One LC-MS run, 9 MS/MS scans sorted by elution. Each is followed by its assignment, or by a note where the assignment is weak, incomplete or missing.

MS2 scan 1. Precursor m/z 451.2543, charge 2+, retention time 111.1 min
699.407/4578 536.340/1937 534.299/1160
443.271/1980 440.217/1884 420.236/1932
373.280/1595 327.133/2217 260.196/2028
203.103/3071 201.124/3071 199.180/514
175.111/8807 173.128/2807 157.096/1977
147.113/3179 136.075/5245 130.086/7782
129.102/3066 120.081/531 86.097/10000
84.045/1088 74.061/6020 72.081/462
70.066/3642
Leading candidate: TTYYLIK
How sure: high
Alternative assignments: TTYYIIK, very low
These differ only by I and L, which have the same mass.
Theoretical neutral mass: 900.4957 Da; Error: -1.8 ppm; Order not fixed by the main ion series: none
Identified fragments (first sequence):
ion	m/z
imm. L/I	86.097
y1-NH3	130.086
a1	74.061
imm. Y	136.075
y5	699.407
y1	147.113
b2	203.103
y1-H2O	129.102
internal-YY	327.133
y2	260.196
y4	536.340
internal-YYL	440.217
y3	373.280

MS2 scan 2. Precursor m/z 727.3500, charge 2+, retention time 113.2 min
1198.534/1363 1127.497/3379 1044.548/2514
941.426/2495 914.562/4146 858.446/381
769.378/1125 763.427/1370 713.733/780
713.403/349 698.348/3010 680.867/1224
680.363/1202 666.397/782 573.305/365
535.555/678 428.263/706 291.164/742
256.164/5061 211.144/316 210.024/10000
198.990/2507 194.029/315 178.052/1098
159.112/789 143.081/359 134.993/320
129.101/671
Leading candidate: AALAGEGDAPFYSGK
How sure: very high
Alternative assignments: n/a
Theoretical neutral mass: 1452.6885 Da; Error: -2.1 ppm; Order not fixed by the main ion series: G5-E6, G7-D8, P10-Y12, S13-K15
Identified fragments:
ion	m/z
b3	256.164
y11	1127.497
y6	698.348
y9	941.426
y12	1198.534
y7	769.378
y3	291.164
y1-H2O	129.101
b2	143.081

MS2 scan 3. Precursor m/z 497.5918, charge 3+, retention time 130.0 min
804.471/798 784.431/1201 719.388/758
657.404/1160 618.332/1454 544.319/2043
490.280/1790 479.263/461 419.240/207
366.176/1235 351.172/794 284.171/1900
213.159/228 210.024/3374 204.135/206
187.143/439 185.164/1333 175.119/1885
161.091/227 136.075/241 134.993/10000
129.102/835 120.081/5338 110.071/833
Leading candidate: QASATLAETQALMR
How sure: high
Alternative assignments: n/a
Theoretical neutral mass: 1489.7559 Da; Error: -1.5 ppm; Order not fixed by the main ion series: Q1-E8, L12-M13
Identified fragments:
ion	m/z
y1	175.119
y4	490.280
y5	618.332
y6	719.388
y3	419.240

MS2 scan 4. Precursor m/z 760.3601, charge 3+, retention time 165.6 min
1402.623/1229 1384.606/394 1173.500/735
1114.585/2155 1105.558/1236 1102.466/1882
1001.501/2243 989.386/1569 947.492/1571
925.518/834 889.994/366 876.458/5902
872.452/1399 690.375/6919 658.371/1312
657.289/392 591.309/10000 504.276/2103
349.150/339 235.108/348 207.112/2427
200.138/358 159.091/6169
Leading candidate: AYNWAHMDIAGTAWVSGGKDK selected as M+1
How sure: high
Alternative assignments: n/a
Theoretical neutral mass: 2277.0637 Da; Order not fixed by the main ion series: A1-Y2, W4-D8, G11-T12, G17-K21
Identified fragments:
ion	m/z
y6	591.309
y7	690.375
imm. W	159.091
y8	876.458
a2	207.112
y5	504.276
b9	1102.466
y9	947.492
b8	989.386
y11	1105.558
b13	1402.623
b10	1173.500
b13-H2O	1384.606
b12-H2O(2+)	657.289
b2	235.108
b3	349.150

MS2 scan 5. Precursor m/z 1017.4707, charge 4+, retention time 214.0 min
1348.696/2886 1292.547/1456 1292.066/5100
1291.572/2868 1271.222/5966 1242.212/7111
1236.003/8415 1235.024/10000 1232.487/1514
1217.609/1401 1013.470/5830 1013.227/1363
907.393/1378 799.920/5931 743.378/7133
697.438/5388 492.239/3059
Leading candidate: KKSPYSMDANLLHISYEGGVLEDTWTEHEEDMWR
How sure: low
Alternative assignments: n/a
Identified fragments:
ion	m/z
y20(2+)	1235.024
b13(2+)	743.378
b14(2+)	799.920
parent-NH3(4+) isotope	1013.470
y21(2+) isotope	1292.066
y3	492.239
b12	1348.696
y21(2+)	1291.572
y9	1232.487
b11-H2O	1217.609
parent-NH3(4+)	1013.227

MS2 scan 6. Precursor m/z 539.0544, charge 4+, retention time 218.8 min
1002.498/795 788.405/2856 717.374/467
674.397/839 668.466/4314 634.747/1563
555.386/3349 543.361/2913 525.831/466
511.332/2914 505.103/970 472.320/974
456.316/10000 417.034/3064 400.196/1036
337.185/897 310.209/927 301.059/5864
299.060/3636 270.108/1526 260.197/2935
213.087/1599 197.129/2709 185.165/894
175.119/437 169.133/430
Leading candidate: YVHIGFAVDTPDGLLVPVIK
How sure: high
Alternative assignments: n/a
Theoretical neutral mass: 2152.1932 Da; Error: -2.2 ppm; Order not fixed by the main ion series: Y1-H3, I4-F6, V8-D9, P11-L14, P17-V18, I19-K20
Identified fragments:
ion	m/z
y4	456.316
y6	668.466
y5	555.386
y2	260.197
b7	788.405
internal-VP	197.129
internal-PD	213.087
internal-PDG	270.108
b3	400.196
internal-LVP	310.209
y13-H2O(2+)	674.397
b9	1002.498
b6	717.374
y10(2+)	525.831
internal-VP-CO	169.133

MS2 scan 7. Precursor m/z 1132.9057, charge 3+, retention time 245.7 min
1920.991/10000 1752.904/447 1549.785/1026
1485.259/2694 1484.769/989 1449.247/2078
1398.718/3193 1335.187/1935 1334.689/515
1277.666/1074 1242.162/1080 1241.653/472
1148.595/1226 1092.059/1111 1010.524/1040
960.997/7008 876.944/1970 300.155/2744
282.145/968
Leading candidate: EAVEATGADASVIYVPAPFC[+57.0215]KDSILEAAFGGIK
How sure: high
Alternative assignments: n/a
Theoretical neutral mass: 3395.6959 Da; Error: -0.2 ppm; Order not fixed by the main ion series: E1-V3, G7-A8, D9-A10, S11-V12, P16-A17, P18-K33
Identified fragments:
ion	m/z
y18	1920.991
y18(2+)	960.997
y27(2+)	1398.718
b3	300.155
y29(2+) isotope	1485.259
y28(2+)	1449.247
y16(2+)	876.944
y21(2+)	1148.595
y20(2+)	1092.059
y23(2+) isotope	1242.162
y19(2+)	1010.524
y29(2+)	1484.769
b3-H2O	282.145
y25(2+)	1334.689
y23(2+)	1241.653
y16	1752.904

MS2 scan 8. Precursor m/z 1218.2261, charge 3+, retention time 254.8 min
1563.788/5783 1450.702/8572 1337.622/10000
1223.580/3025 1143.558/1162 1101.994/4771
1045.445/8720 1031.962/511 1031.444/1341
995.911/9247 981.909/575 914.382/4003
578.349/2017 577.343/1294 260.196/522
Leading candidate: MKEAVSEMVHYDEYDYVIINDDFDTALADLK
How sure: low
Alternative assignments: n/a
Identified fragments:
ion	m/z
y12	1337.622
b16(2+)	995.911
b17(2+)	1045.445
y13	1450.702
y14	1563.788
b18(2+)	1101.994
b15(2+)	914.382
y11	1223.580
y2	260.196

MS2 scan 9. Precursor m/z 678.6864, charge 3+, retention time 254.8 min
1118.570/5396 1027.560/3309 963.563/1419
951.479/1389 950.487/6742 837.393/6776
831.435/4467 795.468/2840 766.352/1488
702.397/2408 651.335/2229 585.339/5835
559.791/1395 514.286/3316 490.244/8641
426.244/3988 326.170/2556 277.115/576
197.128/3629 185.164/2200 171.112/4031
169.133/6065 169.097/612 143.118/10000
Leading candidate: GIEFELLNPALADFDLEK
How sure: high
Alternative assignments: n/a
Theoretical neutral mass: 2033.0357 Da; Error: +0.8 ppm; Order not fixed by the main ion series: G1-I2, E3-N8, P9-A10, F14-K18
Identified fragments:
ion	m/z
a2	143.118
y7	837.393
y8	950.487
y10	1118.570
b2	171.112
y5(2+)	326.170
y5	651.335
y6	766.352
y10(2+)	559.791
internal-PA	169.097
internal-EF	277.115

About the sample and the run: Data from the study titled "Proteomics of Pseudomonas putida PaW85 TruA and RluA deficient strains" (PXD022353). Sample: Pseudomonas putida KT2440. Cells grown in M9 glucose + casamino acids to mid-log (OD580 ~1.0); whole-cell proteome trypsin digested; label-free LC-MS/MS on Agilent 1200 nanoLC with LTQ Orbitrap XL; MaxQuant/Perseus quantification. The proteins underwent trypsin digestion. What were the spectra measured on? LTQ Orbitrap XL.